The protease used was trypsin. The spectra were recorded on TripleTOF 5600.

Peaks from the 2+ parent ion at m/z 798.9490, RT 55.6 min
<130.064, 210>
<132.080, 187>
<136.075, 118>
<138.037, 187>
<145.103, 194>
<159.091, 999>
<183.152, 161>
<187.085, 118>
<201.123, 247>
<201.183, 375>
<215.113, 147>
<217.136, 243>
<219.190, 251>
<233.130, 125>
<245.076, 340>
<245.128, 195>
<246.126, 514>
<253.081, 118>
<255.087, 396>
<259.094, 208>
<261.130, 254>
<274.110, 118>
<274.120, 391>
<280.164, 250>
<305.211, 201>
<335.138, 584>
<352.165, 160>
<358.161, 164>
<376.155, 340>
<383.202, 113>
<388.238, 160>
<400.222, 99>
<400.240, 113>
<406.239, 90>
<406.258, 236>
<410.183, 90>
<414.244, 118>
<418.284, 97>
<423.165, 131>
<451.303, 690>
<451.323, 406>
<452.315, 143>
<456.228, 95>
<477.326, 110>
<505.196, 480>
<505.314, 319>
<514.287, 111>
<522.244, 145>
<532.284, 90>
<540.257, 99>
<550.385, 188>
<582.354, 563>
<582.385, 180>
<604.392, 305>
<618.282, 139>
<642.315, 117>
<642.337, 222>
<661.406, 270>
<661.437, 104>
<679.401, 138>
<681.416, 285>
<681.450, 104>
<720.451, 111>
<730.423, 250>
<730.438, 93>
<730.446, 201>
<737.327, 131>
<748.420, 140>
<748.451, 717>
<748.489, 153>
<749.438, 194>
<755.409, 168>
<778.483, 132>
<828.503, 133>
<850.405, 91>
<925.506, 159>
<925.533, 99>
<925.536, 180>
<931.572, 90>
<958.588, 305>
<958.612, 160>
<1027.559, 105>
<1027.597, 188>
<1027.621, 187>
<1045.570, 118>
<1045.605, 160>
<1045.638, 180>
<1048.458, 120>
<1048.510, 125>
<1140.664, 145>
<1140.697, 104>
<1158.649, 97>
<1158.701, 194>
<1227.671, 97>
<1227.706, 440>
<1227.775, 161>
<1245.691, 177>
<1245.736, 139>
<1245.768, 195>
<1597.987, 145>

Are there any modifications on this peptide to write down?
Yes, namely an iTRAQ 8-plex tag on the N-terminus.

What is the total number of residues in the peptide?
12 amino acid residues.

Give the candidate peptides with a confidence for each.
(+304.21)-TVVGSPISISWF
Confidence: very strong, 99%
Also possible: none

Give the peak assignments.
352.17,y2+
406.26,b1+
604.39,b3+
661.41,b4+
748.45,b5+
958.59,b7+
1045.61,b8+
1158.70,b9+
1245.74,b10+
730.44,b5-H2O+
1027.62,b8-H2O+
1140.70,b9-H2O+
1227.71,b10-H2O+
477.33,a2+
720.45,a5+
159.09,immonium W
305.21,tag ion

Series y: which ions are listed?
y2.

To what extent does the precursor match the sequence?
The calculated m/z is 798.9506, so the error is -2.0 ppm.

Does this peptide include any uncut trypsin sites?
None.

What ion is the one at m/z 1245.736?
The annotation at m/z 1245.736 is b10+, which stands for the first 10 residues (TVVGSPISIS), charge 1+.